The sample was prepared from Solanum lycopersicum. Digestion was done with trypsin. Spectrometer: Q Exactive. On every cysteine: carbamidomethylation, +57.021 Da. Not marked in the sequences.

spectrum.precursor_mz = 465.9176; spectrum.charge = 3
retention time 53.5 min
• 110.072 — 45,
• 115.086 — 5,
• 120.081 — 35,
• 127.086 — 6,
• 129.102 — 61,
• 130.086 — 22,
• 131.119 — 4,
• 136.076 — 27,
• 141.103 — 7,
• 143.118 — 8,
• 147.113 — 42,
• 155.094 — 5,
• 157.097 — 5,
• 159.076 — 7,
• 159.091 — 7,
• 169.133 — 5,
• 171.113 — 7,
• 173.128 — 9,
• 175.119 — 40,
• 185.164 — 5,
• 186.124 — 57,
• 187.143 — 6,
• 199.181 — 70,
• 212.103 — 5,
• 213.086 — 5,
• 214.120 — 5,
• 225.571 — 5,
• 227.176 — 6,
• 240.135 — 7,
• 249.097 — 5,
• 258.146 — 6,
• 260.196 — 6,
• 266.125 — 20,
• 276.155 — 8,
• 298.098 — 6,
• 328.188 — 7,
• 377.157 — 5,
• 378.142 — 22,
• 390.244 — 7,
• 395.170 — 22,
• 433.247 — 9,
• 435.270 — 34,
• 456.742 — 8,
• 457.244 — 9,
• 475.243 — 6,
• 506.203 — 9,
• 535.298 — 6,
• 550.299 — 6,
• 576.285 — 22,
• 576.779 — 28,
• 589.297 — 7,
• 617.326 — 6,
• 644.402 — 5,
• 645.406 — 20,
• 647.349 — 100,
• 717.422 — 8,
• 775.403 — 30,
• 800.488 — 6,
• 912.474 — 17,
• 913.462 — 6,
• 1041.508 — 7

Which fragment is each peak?
175.12 -> y1, 435.27 -> y3, 550.30 -> y4, 647.35 -> y5, 775.40 -> y6, 912.47 -> y7, 456.74 -> y7^2, 1041.51 -> y8, 227.18 -> b2, 576.29 -> y9-H2O^2, 576.78 -> y9-NH3^2, 199.18 -> a2, 213.09 -> int. PD, 266.13 -> int. HQ, 377.16 -> int. QEH-H2O, 395.17 -> int. QEH, 110.07 -> imm. H, 120.08 -> imm. F

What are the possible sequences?
LIQEHQPDFLR (confident, 99%)

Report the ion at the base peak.
The ion observed at m/z 647.349 is y5. It represents the last 5 residues (PDFLR), charge 1+.

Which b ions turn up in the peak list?
b2.

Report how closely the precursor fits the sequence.
Referenced to the computed m/z of 465.9175, the error is +0.2 ppm.

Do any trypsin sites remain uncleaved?
No, none.